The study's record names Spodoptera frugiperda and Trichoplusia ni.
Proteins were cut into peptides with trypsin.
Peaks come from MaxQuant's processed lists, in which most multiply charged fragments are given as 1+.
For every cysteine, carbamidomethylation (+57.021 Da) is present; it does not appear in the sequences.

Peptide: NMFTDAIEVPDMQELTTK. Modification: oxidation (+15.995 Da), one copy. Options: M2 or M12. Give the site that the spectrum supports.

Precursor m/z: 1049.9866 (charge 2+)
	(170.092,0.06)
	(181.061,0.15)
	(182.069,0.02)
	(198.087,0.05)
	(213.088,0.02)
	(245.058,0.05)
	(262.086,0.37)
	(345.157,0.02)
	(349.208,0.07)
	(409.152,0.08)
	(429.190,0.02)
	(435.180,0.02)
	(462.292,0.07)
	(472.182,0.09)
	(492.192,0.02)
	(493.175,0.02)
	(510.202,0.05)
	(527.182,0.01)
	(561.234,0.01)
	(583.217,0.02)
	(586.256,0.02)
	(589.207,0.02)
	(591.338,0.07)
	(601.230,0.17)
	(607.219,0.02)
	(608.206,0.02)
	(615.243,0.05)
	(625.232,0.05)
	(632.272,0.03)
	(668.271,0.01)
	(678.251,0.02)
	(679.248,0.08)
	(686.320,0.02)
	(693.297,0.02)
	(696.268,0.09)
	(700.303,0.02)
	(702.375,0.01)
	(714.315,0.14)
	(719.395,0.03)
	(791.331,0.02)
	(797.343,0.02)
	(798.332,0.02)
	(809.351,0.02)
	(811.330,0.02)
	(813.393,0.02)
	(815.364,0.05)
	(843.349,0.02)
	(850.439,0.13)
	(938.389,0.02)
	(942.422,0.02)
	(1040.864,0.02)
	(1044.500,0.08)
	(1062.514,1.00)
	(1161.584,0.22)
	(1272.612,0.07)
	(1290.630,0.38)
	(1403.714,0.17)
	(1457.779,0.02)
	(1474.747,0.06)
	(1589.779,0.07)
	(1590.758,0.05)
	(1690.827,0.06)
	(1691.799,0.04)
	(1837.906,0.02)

On the basis of b2 at 262.086, y9 at 1062.514 and y11 at 1290.630, the site that fits is M2, not M12. Site = M2; peptide = NM[Oxidation]FTDAIEVPDMQELTTK.

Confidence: 0.99
Peaks accounted for:
b2-64 198.09
int. PD 213.09
b2-17 245.06
b2 262.09
b3-64 345.16
y3 349.21
b3 409.15
y4 462.29
b4-18 492.19
b4-17 493.18
b4 510.20
b5-64 561.23
y5 591.34
int. PDMQE 601.23
b5-18 607.22
b5-17 608.21
b5 625.23
b6-64 632.27
a6 668.27
b6-18 678.25
b6-17 679.25
b6 696.27
y6-17 702.38
int. PDMQEL 714.32
y6 719.40
b7-18 791.33
b7 809.35
y7 850.44
b8 938.39
y9-18 1044.50
y9 1062.51
y10 1161.58
y11-18 1272.61
y11 1290.63
y12 1403.71
y13 1474.75
y14 1589.78
y15 1690.83
y16 1837.91